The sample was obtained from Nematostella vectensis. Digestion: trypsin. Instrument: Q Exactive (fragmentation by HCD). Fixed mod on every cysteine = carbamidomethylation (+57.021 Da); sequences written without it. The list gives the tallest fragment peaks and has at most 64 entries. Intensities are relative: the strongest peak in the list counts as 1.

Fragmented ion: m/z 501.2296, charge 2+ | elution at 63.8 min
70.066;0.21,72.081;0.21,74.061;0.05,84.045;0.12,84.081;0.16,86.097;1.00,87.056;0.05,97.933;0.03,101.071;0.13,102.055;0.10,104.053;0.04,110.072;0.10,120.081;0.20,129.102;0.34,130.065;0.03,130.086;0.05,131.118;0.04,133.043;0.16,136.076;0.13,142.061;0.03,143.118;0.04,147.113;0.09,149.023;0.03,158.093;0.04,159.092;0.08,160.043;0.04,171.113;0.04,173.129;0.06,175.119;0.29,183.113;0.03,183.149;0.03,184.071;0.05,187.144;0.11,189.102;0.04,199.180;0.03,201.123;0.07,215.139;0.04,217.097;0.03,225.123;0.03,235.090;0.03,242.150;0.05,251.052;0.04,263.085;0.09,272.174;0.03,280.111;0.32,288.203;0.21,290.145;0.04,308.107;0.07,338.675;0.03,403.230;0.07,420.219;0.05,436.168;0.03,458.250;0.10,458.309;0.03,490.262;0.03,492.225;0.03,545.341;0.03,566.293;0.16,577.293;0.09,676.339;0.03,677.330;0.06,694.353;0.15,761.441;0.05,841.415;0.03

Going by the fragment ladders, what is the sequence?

The precursor has m/z 501.2296 and charge 2+, which gives a neutral mass of 1000.445 Da.

y series, C-terminal residue first, counted from water plus a proton (19.018):
y1 175.119: +156.101 = R
y2 290.145: +115.026 = D
y3 403.230: +113.085 = L/I
y4 566.293: +163.063 = Y
y5 694.353: +128.060 = Q
y6 841.415: +147.062 = F
Beyond the last y ion, up to the whole peptide (MH+): 160.04 = C(+57.02)

b ions read from the N-terminal end; the starting point is a proton (1.007):
b2 308.107: +307.100 = a gap (could be C(+57.02) + F, in either order)
b3 436.168: +128.061 = Q

Spectrum assigned to CFQYLDR (calc. 1000.444 Da). These steps cannot tell L from I.

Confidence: high
Marked peaks: Imm-Q-NH3 84.045, Imm-L/I 86.097, Imm-Q 101.071, Imm-F 120.081, a1 133.043, Imm-Y 136.076, y1-NH3 158.093, y1 175.119, a2 280.111, y2 290.145, b2 308.107, y5-H2O^2+ 338.675, y3 403.230, b3 436.168, precursor-H2O^2+ 492.225, y4 566.293, y5-H2O 676.339, y5-NH3 677.330, y5 694.353, y6 841.415